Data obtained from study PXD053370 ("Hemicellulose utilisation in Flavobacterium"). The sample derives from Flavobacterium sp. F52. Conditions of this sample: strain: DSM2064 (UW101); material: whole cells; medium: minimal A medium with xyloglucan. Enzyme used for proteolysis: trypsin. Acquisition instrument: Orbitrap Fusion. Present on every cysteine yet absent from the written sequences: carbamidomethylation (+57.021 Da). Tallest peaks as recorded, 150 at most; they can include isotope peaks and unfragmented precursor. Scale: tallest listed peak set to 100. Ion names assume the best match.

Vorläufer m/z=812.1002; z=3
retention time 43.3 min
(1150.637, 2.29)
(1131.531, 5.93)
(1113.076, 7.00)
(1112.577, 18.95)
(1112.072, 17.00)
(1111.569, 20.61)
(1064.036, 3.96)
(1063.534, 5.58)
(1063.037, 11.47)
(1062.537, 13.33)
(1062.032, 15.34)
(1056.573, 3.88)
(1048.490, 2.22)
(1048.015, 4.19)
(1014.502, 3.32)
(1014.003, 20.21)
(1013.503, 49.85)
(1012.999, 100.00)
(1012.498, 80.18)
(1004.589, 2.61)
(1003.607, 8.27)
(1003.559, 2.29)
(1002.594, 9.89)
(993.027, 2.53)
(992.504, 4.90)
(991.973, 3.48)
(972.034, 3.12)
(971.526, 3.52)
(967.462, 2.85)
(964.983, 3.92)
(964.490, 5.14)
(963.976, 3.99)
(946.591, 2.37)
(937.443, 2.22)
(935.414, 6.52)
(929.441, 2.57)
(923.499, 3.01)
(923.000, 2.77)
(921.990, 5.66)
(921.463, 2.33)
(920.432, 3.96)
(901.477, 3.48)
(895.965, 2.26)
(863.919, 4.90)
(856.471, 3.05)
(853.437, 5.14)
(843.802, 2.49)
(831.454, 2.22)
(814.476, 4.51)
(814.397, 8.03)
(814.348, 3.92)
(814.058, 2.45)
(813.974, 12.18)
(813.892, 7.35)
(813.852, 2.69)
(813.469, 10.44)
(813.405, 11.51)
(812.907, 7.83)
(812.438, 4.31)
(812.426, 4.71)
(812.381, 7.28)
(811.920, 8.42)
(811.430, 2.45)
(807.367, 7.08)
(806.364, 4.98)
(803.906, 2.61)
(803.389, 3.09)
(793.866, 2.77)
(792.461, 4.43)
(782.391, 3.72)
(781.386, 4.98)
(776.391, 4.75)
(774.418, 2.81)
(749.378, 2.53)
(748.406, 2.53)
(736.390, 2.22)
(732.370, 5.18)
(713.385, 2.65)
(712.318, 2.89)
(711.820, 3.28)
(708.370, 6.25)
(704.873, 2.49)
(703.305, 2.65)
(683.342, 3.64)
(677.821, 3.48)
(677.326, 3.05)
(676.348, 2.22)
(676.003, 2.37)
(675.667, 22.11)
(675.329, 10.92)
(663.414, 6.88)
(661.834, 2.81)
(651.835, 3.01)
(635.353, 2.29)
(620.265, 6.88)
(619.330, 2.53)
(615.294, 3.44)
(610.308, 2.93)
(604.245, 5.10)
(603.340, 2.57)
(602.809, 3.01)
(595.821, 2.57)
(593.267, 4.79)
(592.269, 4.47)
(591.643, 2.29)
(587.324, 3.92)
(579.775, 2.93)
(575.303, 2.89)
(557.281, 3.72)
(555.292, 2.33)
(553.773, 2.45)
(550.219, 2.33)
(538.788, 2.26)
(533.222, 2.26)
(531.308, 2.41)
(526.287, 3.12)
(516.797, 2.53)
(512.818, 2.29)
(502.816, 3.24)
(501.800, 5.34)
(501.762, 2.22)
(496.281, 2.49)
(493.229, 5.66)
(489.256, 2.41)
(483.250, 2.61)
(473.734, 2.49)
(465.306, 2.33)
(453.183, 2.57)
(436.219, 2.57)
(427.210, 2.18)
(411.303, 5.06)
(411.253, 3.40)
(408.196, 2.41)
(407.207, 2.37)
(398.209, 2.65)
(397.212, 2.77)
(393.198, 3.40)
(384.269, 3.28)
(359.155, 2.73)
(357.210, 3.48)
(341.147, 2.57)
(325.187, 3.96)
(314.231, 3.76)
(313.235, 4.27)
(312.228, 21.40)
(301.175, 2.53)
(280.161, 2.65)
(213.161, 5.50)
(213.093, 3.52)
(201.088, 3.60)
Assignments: 675.33 y5 | 806.36 y6 +M | 935.41 y7 +E | 1048.49 y8 +I | 807.37 y13++ | 863.92 y14++ +L | 963.98 y16++ +SL | 1012.50 y17++ +P | 1062.03 y18++ +V | 1111.57 y19++ +V | 213.16 b2 +LV | 312.23 b3 +V | 411.30 b4 +V | 1013.00 y17++ isotope | 1013.50 y17++ 2nd isotope | 1014.00 y17++ 3rd isotope | 1062.54 y18++ isotope | 1063.04 y18++ 2nd isotope | 1063.53 y18++ 3rd isotope | 1112.07 y19++ isotope | 1112.58 y19++ 2nd isotope | 1113.08 y19++ 3rd isotope
Proposed sequence: LVVVPSLLEAHDIIEMEEIER [probable, 90%]
Formula: C108H180N26O35S | Error: -1.5 ppm | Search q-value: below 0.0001 | Precursor neutral mass: 2433.279 Da | Stretches of unproven order: L1-V2, S6-L7, E9-I13, E17-R21
Further peaks fit a co-eluting peptide: AEASNFPLEVLYLR/2 at m/z 811.43, with 201.09 b2 | 359.16 b4 | 620.27 b6 | 663.41 y5 | 792.46 y6 | 1002.59 y8